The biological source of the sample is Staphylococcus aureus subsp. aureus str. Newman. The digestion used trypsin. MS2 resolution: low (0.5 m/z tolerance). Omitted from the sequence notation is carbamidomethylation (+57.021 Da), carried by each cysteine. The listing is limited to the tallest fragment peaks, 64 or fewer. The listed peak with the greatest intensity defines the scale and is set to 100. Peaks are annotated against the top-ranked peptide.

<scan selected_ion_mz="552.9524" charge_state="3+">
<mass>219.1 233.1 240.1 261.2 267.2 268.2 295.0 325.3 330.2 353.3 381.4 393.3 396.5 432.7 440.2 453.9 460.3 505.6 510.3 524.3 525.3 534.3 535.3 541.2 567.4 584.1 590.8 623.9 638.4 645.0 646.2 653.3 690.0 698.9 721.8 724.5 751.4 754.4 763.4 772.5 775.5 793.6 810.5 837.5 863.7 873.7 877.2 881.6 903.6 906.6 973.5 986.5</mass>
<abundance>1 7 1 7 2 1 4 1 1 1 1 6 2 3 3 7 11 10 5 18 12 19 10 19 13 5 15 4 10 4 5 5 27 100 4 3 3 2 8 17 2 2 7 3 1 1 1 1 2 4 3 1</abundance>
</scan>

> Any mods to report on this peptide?
No reportable modification.

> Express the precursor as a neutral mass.
That works out to 1655.835 Da: (m/z − 1.00728) × 3.

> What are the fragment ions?
y3 +FAR = 393.3 | y4 +M = 524.3 | y5 +E = 653.3 | y6 +T = 754.4 | y8^2+ +KQ = 505.6 | y9^2+ +G = 534.3 | y10^2+ +I = 590.8 | y12^2+ +SE = 698.9 | y13^2+ +F = 772.5 | b2 +IF = 261.2 | b10^2+ = 567.4 | y12-18^2+ = 690.0 | y13-18^2+ = 763.4 | b11-18^2+ = 623.9 | a2 = 233.1 | b4-17 or y12-18^3+ = 460.3

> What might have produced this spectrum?
IFSEIGKQTEMFAR
Confidence: near certain, 99%